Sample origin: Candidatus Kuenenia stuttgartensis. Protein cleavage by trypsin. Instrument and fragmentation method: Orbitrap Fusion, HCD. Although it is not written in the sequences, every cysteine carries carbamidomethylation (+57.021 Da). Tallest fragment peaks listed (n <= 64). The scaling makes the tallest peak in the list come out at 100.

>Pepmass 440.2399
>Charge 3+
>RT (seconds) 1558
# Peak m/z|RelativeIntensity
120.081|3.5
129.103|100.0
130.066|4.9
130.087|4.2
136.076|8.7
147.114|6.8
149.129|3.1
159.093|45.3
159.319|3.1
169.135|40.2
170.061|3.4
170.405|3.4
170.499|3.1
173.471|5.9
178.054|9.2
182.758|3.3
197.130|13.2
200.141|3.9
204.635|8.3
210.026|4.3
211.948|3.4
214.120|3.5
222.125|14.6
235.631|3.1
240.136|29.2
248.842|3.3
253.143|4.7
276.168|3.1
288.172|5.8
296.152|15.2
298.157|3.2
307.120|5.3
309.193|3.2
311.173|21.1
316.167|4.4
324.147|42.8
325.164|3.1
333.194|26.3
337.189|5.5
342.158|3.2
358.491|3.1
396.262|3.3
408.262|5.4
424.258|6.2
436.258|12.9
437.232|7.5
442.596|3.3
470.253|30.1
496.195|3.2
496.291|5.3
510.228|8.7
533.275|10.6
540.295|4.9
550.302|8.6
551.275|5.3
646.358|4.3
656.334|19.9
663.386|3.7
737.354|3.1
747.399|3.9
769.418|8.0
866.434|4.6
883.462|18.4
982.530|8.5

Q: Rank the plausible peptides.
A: (-17.03)-QKPVNLWHWK
Confidence: 0.99

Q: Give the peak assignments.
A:
129.103 → y1-H2O
130.087 → y1-NH3
147.114 → y1
159.093 → imm(W)
169.135 → int PV-CO
197.130 → int PV
214.120 → int VN
222.125 → b2-H2O
235.631 → y3++
240.136 → b2
296.152 → int WH-CO
309.193 → a3
311.173 → int PVN
316.167 → y2-NH3
324.147 → int WH
333.194 → y2
337.189 → b3
408.262 → a4
424.258 → int PVNL
436.258 → b4
437.232 → int LWH
470.253 → y3
510.228 → int WHW
533.275 → b5-NH3
540.295 → y8++
550.302 → b5
551.275 → int NLWH
646.358 → b6-NH3
656.334 → y4
663.386 → b6
747.399 → int PVNLWH
769.418 → y5
866.434 → y6-NH3
883.462 → y6
982.530 → y7